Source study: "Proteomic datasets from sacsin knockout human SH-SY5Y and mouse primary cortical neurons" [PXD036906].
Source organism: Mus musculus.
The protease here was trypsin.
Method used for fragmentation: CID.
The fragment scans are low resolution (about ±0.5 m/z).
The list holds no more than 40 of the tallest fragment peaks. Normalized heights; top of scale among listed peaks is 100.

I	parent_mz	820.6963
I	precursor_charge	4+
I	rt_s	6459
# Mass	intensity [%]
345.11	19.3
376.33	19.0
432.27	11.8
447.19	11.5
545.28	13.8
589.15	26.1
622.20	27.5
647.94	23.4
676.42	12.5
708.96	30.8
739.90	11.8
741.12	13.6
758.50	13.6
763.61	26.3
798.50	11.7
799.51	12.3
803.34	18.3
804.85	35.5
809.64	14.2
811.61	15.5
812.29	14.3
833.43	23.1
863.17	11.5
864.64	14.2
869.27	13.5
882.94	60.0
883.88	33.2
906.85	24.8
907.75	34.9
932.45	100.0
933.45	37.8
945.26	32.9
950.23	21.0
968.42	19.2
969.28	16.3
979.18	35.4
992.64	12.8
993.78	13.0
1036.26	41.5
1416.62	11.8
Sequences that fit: {"[TMT6plex]-EQHLLMTLVGEQGVVPTQDVLSMLSGIR": "90%"}
Mods: a TMT 6/10/11-plex tag on the N-terminus
Theoretical neutral mass: 3278.7570 Da
Error: -0.3 ppm
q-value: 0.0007
Neutral mass: 3278.756 Da
Identified fragments: 345.11 -> y3 | 432.27 -> y4 | 545.28 -> y5 | 647.94 -> b9²⁺ | 676.42 -> y6 | 708.96 -> y13²⁺ | 741.12 -> b11²⁺ | 758.50 -> y14²⁺ | 763.61 -> y7 | 804.85 -> b12²⁺ | 833.43 -> b5-NH3 or b13²⁺ | 882.94 -> b14²⁺ | 932.45 -> b15²⁺ | 993.78 -> y19²⁺ | 1416.62 -> y13